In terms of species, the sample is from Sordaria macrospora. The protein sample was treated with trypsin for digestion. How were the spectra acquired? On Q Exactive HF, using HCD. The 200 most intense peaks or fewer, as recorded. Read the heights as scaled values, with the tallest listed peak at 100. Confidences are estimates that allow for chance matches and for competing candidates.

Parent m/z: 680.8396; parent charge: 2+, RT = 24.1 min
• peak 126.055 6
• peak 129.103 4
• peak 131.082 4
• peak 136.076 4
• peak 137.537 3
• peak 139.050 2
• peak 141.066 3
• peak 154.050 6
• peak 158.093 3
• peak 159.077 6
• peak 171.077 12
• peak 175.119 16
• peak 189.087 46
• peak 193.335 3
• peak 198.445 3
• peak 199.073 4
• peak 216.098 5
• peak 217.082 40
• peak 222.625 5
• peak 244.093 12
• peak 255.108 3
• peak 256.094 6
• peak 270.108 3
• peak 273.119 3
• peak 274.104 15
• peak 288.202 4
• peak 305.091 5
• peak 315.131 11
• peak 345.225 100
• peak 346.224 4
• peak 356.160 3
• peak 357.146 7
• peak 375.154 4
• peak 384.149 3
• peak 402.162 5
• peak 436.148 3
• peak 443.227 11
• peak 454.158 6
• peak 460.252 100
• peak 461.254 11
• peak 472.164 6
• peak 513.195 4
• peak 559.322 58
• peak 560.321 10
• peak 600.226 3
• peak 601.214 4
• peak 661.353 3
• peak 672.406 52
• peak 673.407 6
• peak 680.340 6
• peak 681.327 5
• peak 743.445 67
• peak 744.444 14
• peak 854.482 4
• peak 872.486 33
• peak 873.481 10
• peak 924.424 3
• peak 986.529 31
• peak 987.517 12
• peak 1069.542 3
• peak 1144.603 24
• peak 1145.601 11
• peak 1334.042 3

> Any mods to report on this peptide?
Yes. Mods: deamidation on N10.

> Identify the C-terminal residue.
Arginine (R)

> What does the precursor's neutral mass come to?
1359.665 Da; that is (m/z − 1.00728) times 2.

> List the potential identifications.
1. SEGTNEALVN[+0.9840]GIR [0.99]

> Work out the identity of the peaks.
int GT-CO at 131.082 | int GT-H2O at 141.066 | y1-NH3+ at 158.093 | int GT at 159.077 | y1+ at 175.119 | a2+ at 189.087 | b2-H2O+ at 199.073 | int TN at 216.098 | b2+ at 217.082 | int NE at 244.093 | int GTN-H2O at 255.108 | b3-H2O+ at 256.094 | int GTN at 273.119 | b3+ at 274.104 | y2+ at 288.202 | int NEA at 315.131 | y3+ at 345.225 | b4+ at 375.154 | int EGTN at 402.162 | y4-NH3+ at 443.227 | y4+ at 460.252 | y4+ iso1 at 461.254 | b5-NH3+ at 472.164 | y5+ at 559.322 | y5+ iso1 at 560.321 | b6-H2O+ at 600.226 | b6-NH3+ at 601.214 | y6+ at 672.406 | y6+ iso1 at 673.407 | y7+ at 743.445 | y7+ iso1 at 744.444 | y8-H2O+ at 854.482 | y8+ at 872.486 | y8+ iso1 at 873.481 | y9+ at 986.529 | y11+ at 1144.603 | y11+ iso1 at 1145.601